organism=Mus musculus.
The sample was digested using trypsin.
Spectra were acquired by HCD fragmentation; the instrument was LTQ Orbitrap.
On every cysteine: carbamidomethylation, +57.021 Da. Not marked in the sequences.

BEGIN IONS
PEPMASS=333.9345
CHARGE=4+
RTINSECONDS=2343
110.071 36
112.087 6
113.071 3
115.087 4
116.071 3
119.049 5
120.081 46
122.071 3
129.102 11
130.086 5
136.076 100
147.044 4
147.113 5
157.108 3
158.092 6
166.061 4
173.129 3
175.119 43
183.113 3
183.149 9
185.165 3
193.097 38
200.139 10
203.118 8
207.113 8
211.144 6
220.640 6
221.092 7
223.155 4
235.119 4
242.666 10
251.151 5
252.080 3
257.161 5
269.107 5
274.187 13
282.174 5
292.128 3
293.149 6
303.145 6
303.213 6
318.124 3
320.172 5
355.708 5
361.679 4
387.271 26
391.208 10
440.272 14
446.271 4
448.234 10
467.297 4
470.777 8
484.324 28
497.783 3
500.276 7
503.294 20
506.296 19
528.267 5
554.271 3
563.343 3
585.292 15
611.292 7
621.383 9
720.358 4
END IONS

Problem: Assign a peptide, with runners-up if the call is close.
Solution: TGYAYRHPLVR
Certainty: 99%

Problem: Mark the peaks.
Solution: y1 (175.12) | y2 (274.19) | y3 (387.27) | y4 (484.32) | y4^2 (242.67) | y5 (621.38) | y7^2 (470.78) | y8^2 (506.30) | y1-H2O (157.11) | y1-NH3 (158.09) | y2-NH3 (257.16) | y4-NH3 (467.30) | y8-NH3^2 (497.78) | PL-CO internal (183.15) | GY-CO internal (193.10) | PL internal (211.14) | GY internal (221.09) | HP internal (235.12) | GYA internal (292.13) | YR internal (320.17) | AYR internal (391.21) | AYRH internal (528.27) | YAYR internal (554.27) | immonium H (110.07) | immonium R-NH3 (112.09) | immonium Y (136.08)